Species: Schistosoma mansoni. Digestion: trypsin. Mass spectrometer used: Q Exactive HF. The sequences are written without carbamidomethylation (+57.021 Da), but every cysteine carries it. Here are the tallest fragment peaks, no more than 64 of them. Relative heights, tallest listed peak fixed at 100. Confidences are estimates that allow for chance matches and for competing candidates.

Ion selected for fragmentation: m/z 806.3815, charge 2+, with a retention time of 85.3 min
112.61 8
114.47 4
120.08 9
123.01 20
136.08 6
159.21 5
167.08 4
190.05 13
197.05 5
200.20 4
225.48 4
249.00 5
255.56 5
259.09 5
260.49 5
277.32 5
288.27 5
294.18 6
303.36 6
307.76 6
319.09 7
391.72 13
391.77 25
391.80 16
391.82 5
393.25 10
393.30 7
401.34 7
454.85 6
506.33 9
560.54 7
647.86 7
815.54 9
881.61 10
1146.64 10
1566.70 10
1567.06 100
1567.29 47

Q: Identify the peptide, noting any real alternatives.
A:
  (ac)-M(ox)EM(ox)TDDPLVLVFK, almost certain, 99%

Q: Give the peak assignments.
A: 294.18 -> y2, 393.25 -> y3, 506.33 -> y4, 815.54 -> y7, 1146.64 -> y10, 190.05 -> b1, 319.09 -> b2, 120.08 -> immonium F

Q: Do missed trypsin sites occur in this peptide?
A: No.